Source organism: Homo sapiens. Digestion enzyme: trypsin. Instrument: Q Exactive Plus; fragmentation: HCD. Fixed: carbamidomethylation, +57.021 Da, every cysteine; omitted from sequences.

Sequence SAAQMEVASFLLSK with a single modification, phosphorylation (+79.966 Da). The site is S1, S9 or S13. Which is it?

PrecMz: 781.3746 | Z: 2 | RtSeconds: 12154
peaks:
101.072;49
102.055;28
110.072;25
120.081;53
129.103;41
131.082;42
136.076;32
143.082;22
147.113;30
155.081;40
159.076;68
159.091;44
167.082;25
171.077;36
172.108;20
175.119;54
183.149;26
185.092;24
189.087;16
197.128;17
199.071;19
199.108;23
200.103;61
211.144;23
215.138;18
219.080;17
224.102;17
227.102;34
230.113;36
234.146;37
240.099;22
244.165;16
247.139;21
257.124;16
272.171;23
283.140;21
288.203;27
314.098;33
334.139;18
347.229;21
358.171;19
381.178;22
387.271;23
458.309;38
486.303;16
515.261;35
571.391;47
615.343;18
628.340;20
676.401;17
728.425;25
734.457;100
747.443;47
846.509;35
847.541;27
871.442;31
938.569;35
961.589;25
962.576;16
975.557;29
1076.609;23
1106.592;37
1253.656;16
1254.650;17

The site that agrees with y2 at 234.146 and y3 at 347.229 is S9 and not S13. ion(s): b2 at 159.076, b3 at 230.113 and b4 at 358.171 | fits: S9 | does not fit: S1. Assigned site S9: SAAQMEVAS(ph)FLLSK.

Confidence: near certain
Assignments: 101.072 is imm(Q), 102.055 is imm(E), 120.081 is imm(F), 129.103 is y1-H2O, 131.082 is a2, 147.113 is y1, 159.076 is b2, 230.113 is b3, 234.146 is y2, 347.229 is y3, 358.171 is b4, 676.401 is y6-H3PO4, 747.443 is y7-H3PO4, 846.509 is y8-H3PO4, 975.557 is y9-H3PO4, 1106.592 is y10-H3PO4